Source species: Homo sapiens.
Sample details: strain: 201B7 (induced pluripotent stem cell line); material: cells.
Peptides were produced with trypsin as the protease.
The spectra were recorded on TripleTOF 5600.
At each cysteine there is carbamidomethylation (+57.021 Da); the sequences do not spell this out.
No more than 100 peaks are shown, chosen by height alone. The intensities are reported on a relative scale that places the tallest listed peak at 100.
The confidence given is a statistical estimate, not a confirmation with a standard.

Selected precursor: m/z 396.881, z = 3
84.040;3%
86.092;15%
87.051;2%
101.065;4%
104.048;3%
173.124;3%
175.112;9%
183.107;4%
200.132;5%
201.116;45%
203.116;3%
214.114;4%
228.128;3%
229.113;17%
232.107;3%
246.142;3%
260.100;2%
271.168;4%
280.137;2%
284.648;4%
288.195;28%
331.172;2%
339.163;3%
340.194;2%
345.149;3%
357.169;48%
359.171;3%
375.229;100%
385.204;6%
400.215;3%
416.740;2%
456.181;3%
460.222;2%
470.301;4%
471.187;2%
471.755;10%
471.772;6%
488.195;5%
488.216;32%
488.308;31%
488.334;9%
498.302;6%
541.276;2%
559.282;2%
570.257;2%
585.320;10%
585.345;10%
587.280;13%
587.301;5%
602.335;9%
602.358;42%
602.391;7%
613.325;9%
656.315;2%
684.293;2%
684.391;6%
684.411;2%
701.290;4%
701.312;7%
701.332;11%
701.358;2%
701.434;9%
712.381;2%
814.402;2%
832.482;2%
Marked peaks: b2 (229.113), b3-H2O (339.163), b3 (357.169), internal-QMV (359.171), y3 (375.229), y7++ (416.740), a4 (460.222), y4-H2O (470.301), b4-NH3 (471.187), y8-H2O++ (471.755), b4 (488.216), y4 (488.308), b5-NH3 (570.257), y5-NH3 (585.345), b5 (587.280), y5 (602.358), b6-NH3 (684.293), y6-NH3 (684.411), b6 (701.332), y6 (701.434), b7 (814.402), y7 (832.482)
Plausible peptides: {"DLQMVNISLR": "99%"}
Modified residues: none
Chemical formula: C50H89N15O16S
Matched intensity: 57%
Protein match: Prohibitin-2 (PHB2, Q99623)
Protein's organism: Homo sapiens
Residues whose order the peaks leave open: D1-L2, S8-R10